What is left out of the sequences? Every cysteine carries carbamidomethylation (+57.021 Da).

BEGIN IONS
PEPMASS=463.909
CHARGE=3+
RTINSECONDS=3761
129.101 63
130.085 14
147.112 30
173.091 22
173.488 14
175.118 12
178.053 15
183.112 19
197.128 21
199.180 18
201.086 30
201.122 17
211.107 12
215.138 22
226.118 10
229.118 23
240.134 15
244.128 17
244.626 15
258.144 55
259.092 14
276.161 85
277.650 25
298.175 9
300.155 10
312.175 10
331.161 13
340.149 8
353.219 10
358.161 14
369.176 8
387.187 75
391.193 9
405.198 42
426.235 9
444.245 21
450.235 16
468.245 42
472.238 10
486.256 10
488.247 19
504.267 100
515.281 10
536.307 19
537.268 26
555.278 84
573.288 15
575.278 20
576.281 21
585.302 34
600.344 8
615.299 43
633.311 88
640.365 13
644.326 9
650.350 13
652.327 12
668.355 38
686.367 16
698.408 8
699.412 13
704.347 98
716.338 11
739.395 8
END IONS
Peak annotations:
mz,ion
147.112,y1 +K
405.198,y3 +EE
504.267,y4 +V
633.311,y5 +E
704.347,y6 +A
486.256,b4
573.288,b5 +S
686.367,b6 +L
129.101,y1-H2O
130.085,y1-NH3
258.144,y2-H2O
387.187,y3-H2O
615.299,y5-H2O
353.219,b3-H2O
468.245,b4-H2O
555.278,b5-H2O
668.355,b6-H2O
739.395,b7-H2O
215.138,a2
173.091,int AE-CO
183.112,int SL-H2O
201.086,int AE
201.122,int SL
211.107,int EV-H2O
229.118,int EV
244.128,int KD
259.092,int EE
300.155,int AEV
331.161,int KDS
340.149,int EVE-H2O
358.161,int EVE
444.245,int IKDS
Best hit: EIKDSLAEVEEK (prob. 99%)
Theoretical neutral mass: 1388.7035 Da | Share of listed intensity explained: 67% | Bond coverage: 7 of 11 | From protein: Leucine-rich repeat flightless-interacting protein 1 (Lrrfip1, Q3UZ39) | Neutral mass: 1388.705 Da
Likely also present: LIDKEVISPDTR (3+, m/z 462.59): y1 175.118, y3 391.193, y4 488.247, y5 575.278, b6 698.408

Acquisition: Organism(s): Mus musculus. Proteolysis was carried out with trypsin. Spectra from Orbitrap Fusion Lumos, fragmentation method HCD.